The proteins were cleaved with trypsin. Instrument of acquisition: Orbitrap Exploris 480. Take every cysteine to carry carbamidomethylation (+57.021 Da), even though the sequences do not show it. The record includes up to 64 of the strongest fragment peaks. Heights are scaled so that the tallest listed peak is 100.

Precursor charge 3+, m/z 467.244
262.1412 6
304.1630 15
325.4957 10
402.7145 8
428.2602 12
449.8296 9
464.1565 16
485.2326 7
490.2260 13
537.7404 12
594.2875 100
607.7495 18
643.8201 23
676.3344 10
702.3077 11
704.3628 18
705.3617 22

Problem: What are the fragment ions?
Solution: 304.1630 y2, 490.2260 y4, 537.7404 y9++, 594.2875 y10++, 643.8201 y11++, 702.3077 y6

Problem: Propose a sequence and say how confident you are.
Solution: IVLTRDPDGEER, high

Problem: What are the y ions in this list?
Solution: y2, y4, y6, y9, y10 and y11.